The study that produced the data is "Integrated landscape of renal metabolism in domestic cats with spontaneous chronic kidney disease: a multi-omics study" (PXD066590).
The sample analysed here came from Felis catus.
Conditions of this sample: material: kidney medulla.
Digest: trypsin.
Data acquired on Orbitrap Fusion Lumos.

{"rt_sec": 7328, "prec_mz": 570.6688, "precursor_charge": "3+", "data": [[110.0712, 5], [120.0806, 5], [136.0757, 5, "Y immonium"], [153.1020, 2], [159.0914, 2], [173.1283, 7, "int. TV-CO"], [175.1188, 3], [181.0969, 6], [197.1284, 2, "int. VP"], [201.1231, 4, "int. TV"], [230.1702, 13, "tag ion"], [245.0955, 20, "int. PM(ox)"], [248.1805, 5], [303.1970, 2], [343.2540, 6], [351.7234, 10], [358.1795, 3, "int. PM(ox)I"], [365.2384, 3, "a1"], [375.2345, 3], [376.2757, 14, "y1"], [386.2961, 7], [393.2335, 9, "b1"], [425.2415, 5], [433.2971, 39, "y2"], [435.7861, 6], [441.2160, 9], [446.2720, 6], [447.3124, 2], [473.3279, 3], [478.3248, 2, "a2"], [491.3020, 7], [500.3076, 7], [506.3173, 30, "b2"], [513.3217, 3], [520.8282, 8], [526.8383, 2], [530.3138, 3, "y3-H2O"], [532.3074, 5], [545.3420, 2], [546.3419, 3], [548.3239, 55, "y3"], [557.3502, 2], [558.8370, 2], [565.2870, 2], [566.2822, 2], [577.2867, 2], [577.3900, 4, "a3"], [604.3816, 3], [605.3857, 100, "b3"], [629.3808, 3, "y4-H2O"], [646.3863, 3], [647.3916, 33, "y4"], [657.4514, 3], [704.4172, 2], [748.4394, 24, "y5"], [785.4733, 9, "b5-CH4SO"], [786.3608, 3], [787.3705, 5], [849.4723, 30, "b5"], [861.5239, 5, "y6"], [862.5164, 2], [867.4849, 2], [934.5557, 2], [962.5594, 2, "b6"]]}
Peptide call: (tmt)-YIVPM(ox)ITVDGK(tmt)
Probability: 0.99
Modified residues: a TMT 6/10/11-plex tag on the N-terminus, oxidation on M5 and a TMT 6/10/11-plex tag on K11; Monoisotopic mass: 1708.9839 Da; Matched intensity: 72%; Bonds covered: 9 of 10; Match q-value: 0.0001; Observed mass: 1708.985 Da